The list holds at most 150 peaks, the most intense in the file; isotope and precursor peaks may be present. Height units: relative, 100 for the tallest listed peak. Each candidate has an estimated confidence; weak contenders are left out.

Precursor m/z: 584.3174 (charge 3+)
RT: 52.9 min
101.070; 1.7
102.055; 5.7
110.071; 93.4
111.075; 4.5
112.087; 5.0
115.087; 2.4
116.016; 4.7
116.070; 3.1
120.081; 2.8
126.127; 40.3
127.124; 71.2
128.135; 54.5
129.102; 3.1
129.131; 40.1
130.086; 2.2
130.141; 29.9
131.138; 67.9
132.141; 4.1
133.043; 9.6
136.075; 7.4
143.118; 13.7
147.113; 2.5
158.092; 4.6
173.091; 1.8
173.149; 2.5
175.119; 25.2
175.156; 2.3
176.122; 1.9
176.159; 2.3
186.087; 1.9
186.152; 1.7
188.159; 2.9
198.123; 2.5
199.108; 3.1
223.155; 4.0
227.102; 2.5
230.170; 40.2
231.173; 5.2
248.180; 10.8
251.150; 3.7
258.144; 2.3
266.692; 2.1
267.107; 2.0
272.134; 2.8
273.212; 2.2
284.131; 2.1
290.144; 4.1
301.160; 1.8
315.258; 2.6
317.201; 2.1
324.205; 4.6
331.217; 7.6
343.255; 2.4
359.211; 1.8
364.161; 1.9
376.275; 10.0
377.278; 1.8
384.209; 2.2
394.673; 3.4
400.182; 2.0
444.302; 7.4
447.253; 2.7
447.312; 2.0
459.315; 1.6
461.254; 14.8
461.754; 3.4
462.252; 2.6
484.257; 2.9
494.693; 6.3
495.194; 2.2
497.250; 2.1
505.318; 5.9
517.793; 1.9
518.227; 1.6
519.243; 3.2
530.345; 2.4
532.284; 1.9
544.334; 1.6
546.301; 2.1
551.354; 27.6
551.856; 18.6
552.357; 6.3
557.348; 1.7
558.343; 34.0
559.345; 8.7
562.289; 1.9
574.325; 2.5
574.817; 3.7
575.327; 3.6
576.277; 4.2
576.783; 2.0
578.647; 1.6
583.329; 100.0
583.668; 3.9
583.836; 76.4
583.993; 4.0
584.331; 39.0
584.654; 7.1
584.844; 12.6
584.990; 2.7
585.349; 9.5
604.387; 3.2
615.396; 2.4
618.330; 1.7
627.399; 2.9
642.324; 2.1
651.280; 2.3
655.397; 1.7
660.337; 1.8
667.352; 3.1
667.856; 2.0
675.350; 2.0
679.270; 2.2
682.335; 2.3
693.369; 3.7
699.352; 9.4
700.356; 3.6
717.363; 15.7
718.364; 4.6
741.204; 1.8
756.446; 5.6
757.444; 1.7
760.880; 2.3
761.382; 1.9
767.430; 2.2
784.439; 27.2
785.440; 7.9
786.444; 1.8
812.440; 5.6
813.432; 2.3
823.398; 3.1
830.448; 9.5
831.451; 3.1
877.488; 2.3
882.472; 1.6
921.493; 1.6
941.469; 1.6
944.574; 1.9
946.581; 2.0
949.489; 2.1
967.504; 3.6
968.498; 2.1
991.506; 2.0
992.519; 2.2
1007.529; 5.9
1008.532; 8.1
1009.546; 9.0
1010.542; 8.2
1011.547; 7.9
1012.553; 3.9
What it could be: none found
Measured neutral mass: 1749.930 Da

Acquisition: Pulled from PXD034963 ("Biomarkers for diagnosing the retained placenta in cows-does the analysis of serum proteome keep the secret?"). The sample under study is from Bos taurus. Sample conditions: material: serum; time: 12-24 h after calving; mixed groups: retained placenta and physiologic puerperium samples plus pooled internal standard. Proteolysis was carried out with trypsin. Source instrument: Q Exactive.